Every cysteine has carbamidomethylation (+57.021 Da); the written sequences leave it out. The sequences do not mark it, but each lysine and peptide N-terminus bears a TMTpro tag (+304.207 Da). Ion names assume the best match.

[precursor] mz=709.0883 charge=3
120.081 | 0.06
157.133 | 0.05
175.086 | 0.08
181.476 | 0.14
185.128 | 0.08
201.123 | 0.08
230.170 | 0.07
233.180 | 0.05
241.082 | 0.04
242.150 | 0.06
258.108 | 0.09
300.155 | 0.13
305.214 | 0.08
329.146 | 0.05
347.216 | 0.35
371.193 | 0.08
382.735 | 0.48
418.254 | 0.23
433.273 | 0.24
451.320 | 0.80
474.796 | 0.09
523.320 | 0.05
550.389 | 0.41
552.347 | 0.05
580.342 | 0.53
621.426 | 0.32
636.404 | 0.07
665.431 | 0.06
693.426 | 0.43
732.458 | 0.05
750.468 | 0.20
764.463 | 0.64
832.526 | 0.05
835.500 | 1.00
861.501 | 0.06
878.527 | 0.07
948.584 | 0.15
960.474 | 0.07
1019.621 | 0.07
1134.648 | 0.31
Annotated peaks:
  835.500 b5
  451.320 y1
  764.463 b4
  580.342 b2
  693.426 b3
  550.389 y2
  621.426 y3
  1134.648 b8
  433.273 b1
  750.468 y4
  948.584 b6
  300.155 int LAD
  258.108 int QE
  185.128 int LA
  305.214 whole tag
  371.193 int LQE
  1019.621 b7
  878.527 y5
  242.150 int LQ
  861.501 y5-NH3
  665.431 a3
  120.081 immonium F
  552.347 a2
  732.458 y4-H2O
  157.133 int LA-CO
  329.146 int QEA
Proposed peptide: QFLAALADLQEAVK
How sure: 99%
Next best: none
Modified residues: only the fixed ones
Chemical formula: C85[13C]14H163N19[15N]4O27
Precursor error: -0.4 ppm
Intensity explained: 77%
Bond coverage: 13 of 13
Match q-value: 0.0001
Protein: Protein TANC1 (Tanc1, Q0VGY8)
Residues: 1382-1395
Residues the ladder does not order: none

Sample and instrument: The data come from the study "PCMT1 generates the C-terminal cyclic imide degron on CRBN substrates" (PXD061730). Species listed for the study: Homo sapiens and Mus musculus. Recorded for this sample: run type: fraction series; material: hippocampus; tmt channels: wild type and Crbn knockout mice (4 each); fraction: 7. The protein sample was treated with trypsin for digestion. For these measurements the instrument was Orbitrap Eclipse and fragmentation was done by HCD.